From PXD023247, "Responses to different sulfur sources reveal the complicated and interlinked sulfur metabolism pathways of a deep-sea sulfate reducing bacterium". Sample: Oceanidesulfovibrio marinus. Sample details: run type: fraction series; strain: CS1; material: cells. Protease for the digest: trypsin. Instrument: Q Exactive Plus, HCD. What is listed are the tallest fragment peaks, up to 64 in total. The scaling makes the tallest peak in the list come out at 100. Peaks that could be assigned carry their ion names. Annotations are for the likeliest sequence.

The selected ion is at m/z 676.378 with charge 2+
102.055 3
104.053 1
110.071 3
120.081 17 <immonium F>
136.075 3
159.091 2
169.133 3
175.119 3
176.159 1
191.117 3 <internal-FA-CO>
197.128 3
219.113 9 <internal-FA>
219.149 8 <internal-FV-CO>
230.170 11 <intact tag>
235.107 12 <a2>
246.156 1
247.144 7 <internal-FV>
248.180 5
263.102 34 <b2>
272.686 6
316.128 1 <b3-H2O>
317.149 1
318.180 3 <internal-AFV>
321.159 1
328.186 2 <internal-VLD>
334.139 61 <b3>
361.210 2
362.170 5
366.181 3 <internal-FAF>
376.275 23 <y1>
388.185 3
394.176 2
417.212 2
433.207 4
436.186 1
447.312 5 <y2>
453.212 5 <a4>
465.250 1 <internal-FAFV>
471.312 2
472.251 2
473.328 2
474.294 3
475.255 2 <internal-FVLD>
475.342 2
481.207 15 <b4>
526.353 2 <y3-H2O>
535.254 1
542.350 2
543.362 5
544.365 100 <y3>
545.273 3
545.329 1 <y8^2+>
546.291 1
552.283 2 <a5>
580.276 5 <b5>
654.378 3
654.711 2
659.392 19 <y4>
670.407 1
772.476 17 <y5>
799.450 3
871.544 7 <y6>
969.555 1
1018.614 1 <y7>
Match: DFAFVLDPAK[TMT6plex] (prob. 0.99)
PTMs: a TMT 6/10/11-plex tag on K10
Elemental formula: C62[13C]4H99N12[15N]O17
Calculated monoisotopic mass: 1350.7386 Da
Bond coverage: 8 of 9
Neutral mass: 1350.741 Da